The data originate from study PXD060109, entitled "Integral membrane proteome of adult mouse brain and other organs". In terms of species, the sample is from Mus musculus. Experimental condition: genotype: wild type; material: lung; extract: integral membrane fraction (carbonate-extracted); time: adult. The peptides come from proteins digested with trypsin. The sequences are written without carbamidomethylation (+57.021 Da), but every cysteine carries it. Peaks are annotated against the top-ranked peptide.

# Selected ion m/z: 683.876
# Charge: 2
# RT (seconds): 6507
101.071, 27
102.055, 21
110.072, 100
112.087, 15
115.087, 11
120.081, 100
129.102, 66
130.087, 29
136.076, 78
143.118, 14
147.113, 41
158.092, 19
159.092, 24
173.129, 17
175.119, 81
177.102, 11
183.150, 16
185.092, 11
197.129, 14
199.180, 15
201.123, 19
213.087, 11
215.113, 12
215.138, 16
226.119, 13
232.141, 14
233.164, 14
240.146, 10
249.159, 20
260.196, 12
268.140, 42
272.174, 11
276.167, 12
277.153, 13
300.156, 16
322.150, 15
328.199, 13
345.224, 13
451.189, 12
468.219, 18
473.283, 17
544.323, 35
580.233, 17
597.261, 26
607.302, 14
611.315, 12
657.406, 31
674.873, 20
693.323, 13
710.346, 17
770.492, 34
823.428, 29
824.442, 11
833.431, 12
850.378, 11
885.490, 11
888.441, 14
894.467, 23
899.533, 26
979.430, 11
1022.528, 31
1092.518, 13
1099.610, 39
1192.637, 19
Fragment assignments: 175.119 -> y1 | 268.140 -> b2 | 1099.610 -> y10 | 544.323 -> y5 | 770.492 -> y7 | 1022.528 -> b9 | 657.406 -> y6 | 823.428 -> b7 | 101.071 -> Q immonium | 597.261 -> b5 | 899.533 -> y8 | 894.467 -> b8 | 102.055 -> E immonium | 674.873 -> prec-H2O(2+) | 158.092 -> y1-NH3 | 1192.637 -> b11 | 468.219 -> b4 | 580.233 -> b5-NH3 | 710.346 -> b6 | 473.283 -> y4 | 322.150 -> b3-NH3 | 112.087 -> R-NH3 immonium | 232.141 -> y2 | 693.323 -> b6-NH3 | 345.224 -> y3 | 328.199 -> y3-NH3 | 451.189 -> b4-NH3 | 215.113 -> y2-NH3 | 240.146 -> a2
Top candidate: [Gln->pyro-Glu]-QRAEELLAQLGR (confidence 0.99)
Calculated monoisotopic mass: 1365.7365 Da; Share of listed intensity explained: 46%; Bond coverage: 9 of 11; Species: Mus musculus; Stretches of unproven order: Q1-R2, A3-E4